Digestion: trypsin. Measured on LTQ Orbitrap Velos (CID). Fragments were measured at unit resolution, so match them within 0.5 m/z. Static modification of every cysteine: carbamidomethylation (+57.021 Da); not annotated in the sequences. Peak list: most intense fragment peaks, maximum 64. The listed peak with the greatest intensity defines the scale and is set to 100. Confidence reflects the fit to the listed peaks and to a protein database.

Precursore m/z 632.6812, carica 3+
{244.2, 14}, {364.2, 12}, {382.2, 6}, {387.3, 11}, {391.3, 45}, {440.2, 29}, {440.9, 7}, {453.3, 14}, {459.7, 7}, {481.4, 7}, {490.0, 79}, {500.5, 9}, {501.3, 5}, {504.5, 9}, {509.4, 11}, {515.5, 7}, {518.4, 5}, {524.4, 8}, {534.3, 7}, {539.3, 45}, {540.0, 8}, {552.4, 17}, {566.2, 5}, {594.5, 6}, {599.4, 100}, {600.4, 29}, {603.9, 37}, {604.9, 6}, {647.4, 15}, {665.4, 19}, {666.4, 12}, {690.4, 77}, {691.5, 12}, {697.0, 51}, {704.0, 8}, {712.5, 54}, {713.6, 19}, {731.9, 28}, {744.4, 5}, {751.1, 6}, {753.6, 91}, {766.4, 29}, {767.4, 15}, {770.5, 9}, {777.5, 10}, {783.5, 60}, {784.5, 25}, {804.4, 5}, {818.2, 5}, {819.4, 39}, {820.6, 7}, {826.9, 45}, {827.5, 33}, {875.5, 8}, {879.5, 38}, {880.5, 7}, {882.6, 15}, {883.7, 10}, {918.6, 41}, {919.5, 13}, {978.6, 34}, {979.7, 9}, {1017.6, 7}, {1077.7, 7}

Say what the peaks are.
753.6 b(14)^2, 490.0 b(9)^2, 690.4 y(6), 697.0 b(13)^2, 391.3 y(3), 539.3 b(10)^2, 826.9 b(15)^2, 918.6 y(8), 819.4 y(7), 879.5 b(8), 603.9 b(11)^2, 978.6 b(9), 766.4 b(7), 440.2 b(8)^2, 767.4 b(7) M+1, 244.2 y(2), 453.3 b(4), 919.5 y(8) M+1, 691.5 y(6) M+1, 509.4 y(9)^2, 979.7 b(9) M+1, 500.5 y(9)-H2O^2, 504.5 y(4), 875.5 b(16)^2, 820.6 y(7) M+1, 1017.6 y(9), 459.7 y(8)^2, 880.5 b(8) M+1, 1077.7 b(10), 744.4 b(14)-H2O^2

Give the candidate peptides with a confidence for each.
1. HSVELAELVVEGEIFPK (confidence 99%)